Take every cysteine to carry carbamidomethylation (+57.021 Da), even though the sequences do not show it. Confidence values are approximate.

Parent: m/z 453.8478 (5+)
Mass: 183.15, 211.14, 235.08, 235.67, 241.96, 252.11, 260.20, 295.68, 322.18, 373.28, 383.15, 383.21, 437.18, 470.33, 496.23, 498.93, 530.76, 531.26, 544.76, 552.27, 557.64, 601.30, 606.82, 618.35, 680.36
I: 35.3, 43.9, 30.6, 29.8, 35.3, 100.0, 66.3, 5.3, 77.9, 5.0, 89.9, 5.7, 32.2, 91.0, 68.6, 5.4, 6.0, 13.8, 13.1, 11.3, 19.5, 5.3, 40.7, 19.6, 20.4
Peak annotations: y2 260.20 | y3 373.28 | y4 470.33 | y4 2+ 235.67 | y14 3+ 557.64 | b2 252.11 | b3 383.15 | b4 496.23 | b11 2+ 606.82 | b12 2+ 680.36 | b2-NH3 235.08 | internal LP-CO 183.15 | internal LP 211.14 | internal YCL 437.18
Top candidate: NHMLVGGIRPHFYCLPILK
Assignment confidence: 0.99
Modifications: only the fixed ones
Error: -2.1 ppm
Intensity explained: 77%
Bonds covered: 9 of 18
Protein's organism: Pseudomonas putida

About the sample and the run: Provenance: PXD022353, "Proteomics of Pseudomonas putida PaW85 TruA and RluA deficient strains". Derived from Pseudomonas putida KT2440. Conditions of this sample: strain: PaW85 (KT2440 isogenic); material: whole cells; genotype: rluA deletion; medium: M9 glucose + casamino acids; time: mid-log phase. The proteins had been digested by trypsin. Tandem mass spectra were obtained on LTQ Orbitrap XL.